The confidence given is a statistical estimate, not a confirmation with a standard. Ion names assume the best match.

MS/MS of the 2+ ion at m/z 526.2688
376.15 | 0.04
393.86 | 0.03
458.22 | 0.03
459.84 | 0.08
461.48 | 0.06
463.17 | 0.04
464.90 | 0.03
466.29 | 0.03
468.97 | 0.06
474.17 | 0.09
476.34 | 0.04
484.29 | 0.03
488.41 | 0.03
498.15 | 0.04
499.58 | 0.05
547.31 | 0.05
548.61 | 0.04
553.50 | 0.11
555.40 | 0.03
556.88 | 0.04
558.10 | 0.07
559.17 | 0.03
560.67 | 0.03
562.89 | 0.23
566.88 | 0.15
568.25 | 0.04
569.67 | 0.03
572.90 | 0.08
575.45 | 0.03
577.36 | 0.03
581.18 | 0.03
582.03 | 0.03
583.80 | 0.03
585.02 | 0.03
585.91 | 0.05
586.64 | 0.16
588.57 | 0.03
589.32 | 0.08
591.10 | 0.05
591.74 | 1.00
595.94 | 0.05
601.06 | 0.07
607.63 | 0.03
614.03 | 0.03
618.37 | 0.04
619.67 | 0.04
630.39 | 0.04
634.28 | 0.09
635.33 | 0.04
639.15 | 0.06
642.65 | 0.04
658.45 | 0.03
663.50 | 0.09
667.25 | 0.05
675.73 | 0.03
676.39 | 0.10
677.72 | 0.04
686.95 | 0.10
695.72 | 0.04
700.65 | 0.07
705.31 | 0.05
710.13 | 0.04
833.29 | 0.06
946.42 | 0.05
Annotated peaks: y4 = 476.34, y5 = 589.32, y6 = 676.39, b3 = 376.15, b4 = 463.17, b6 = 705.31, b8 = 946.42, y4-H2O = 458.22
Peptide candidates:
1. DPYSLEKLS, secure, 99%
PTMs: none
Error: -0.3 ppm
Explained intensity: 10%
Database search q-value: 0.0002
Taxon: Schizosaccharomyces pombe
Order not shown by the fragments: D1-Y3, K7-L8

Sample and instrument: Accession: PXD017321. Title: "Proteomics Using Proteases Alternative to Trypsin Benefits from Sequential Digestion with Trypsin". Species sampled: Schizosaccharomyces pombe OY26. Sample conditions: strain: oy26; material: whole cell lysate; extract: in-gel digest with AspN. Proteolysis: Asp-N. Instrument and fragmentation method: LTQ Orbitrap Elite, CID. Low-resolution MS/MS; allow 0.5 m/z on fragment masses.